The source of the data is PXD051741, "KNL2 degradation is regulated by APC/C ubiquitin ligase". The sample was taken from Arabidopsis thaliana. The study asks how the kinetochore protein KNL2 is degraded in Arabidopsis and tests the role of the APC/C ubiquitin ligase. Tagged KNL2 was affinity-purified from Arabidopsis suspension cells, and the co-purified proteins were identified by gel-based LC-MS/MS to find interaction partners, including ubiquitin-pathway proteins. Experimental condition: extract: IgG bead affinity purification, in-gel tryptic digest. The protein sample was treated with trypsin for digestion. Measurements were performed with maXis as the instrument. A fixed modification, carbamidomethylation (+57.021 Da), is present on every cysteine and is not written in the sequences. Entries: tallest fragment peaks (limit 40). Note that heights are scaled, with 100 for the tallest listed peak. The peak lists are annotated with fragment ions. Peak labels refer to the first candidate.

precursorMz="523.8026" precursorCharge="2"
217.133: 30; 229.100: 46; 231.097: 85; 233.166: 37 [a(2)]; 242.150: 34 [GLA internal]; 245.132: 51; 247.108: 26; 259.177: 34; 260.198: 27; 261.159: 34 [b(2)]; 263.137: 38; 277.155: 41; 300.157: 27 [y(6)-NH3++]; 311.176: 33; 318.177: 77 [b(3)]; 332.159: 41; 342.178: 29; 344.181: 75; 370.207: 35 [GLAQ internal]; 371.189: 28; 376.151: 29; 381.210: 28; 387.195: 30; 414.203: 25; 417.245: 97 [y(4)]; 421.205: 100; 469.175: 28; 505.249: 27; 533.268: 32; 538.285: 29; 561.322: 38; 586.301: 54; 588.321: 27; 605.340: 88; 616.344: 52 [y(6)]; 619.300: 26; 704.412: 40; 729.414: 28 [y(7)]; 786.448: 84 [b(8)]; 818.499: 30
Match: FIGLAQVGNK
Match confidence: 99%
PTMs: none
Molecular formula: C48H79N13O13
Theoretical neutral mass: 1045.5920 Da
Mass error: -1.3 ppm
Matched intensity: 29%
Backbone bonds with an ion: 5 of 9
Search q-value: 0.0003
Order not fixed by the main ion series: F1-I2, A5-Q6, V7-G8, N9-K10